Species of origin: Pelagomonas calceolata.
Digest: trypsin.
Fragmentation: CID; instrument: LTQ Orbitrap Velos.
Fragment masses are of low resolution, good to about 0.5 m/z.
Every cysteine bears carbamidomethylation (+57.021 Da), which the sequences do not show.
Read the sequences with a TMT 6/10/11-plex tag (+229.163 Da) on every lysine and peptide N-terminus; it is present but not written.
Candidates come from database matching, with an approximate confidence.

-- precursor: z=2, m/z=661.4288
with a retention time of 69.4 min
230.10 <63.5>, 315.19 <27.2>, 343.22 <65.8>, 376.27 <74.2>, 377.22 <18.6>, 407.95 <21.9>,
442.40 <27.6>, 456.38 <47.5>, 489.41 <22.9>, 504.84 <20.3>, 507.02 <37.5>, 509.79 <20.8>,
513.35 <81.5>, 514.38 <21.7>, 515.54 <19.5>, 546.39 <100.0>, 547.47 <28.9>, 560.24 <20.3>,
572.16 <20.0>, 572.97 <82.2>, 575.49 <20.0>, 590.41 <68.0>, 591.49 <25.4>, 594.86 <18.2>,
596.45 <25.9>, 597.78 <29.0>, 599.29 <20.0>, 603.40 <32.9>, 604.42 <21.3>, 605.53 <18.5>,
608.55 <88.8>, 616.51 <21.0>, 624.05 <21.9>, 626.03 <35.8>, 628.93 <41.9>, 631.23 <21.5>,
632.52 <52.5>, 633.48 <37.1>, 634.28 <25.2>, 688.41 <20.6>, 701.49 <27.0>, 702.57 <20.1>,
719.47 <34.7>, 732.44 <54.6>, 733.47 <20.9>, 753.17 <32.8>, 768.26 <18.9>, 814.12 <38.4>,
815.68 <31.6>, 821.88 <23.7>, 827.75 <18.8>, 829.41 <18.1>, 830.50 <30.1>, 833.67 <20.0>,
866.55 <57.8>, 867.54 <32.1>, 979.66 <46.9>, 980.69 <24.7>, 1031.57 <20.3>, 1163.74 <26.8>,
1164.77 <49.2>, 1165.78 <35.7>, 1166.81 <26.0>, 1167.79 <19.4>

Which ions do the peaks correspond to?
{"315.19": "a1", "343.22": "b1", "376.27": "y1", "377.22": "y1 13C", "456.38": "b2", "489.41": "y2", "575.49": "a3", "590.41": "y3", "591.49": "y3 13C", "603.40": "b3", "701.49": "y4-H2O", "719.47": "y4", "732.44": "b4", "733.47": "b4 13C", "866.55": "y5", "867.54": "y5 13C", "979.66": "y6", "980.69": "y6 13C"}

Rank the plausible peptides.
{"LLFETLK": 0.99}

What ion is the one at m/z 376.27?
The peak at m/z 376.27 is y1: the last residue (K), charge 1+.